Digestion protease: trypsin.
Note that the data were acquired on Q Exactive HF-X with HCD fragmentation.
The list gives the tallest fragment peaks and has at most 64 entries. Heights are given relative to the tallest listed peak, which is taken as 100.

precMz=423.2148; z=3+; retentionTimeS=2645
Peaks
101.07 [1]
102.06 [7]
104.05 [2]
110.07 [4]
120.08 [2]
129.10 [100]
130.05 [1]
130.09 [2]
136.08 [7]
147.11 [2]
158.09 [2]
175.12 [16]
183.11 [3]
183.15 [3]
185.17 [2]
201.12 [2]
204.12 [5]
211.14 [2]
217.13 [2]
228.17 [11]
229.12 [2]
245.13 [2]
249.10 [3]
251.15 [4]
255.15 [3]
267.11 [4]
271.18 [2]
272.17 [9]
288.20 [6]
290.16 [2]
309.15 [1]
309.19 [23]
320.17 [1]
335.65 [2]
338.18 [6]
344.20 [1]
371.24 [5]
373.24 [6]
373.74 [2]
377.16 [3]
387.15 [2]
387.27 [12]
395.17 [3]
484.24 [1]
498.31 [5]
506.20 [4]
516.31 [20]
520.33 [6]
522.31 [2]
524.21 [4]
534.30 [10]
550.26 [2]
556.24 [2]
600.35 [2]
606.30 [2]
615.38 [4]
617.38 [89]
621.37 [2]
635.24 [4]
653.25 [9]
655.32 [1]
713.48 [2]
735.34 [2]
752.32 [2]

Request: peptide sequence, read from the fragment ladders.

For the precursor at m/z 423.2148 in charge state 3+, the neutral mass is 1266.623 Da.

y ladder, read from the C-terminal end, beginning with water plus a proton (19.018):
y1 175.12: +156.10 = R
y2 288.20: +113.08 = L/I
y3 387.27: +99.07 = V
y4 516.31: +129.04 = E
y5 615.38: +99.07 = V
MH+ minus the last y ion: 652.25 = unidentified residues

Here is the b series, read from the N-terminus and starting from a proton (1.007):
b2 267.11: +266.10 = a gap, perhaps E + H
b3 395.17: +128.06 = Q
b4 524.21: +129.04 = E
b5 653.25: +129.04 = E
b6 752.32: +99.07 = V

Result: (266.10 Da)QEEVEVLR, incomplete where a mass is shown. Read L as L or I.

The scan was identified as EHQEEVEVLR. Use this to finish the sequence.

The gap of 266.10 is EH, calculated 266.102.
Total: 1266.620 Da calculated, 1266.623 Da from the precursor.

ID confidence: 0.99
Fragment ions: 101.07 = immonium Q; 102.06 = a1; 110.07 = immonium H; 158.09 = y1-17; 175.12 = y1; 249.10 = b2-18; 267.11 = b2; 271.18 = y2-17; 288.20 = y2; 377.16 = b3-18; 387.15 = internal-QEE; 387.27 = y3; 395.17 = b3; 498.31 = y4-18; 506.20 = b4-18; 516.31 = y4; 524.21 = b4; 615.38 = y5; 635.24 = b5-18; 653.25 = b5; 752.32 = b6
Likely interfering peptide: HLSPDGQYVPR (3+, m/z 423.55): 251.15 = b2; 272.17 = y2; 338.18 = b3; 371.24 = y3; 534.30 = y4; 550.26 = b5; 735.34 = b7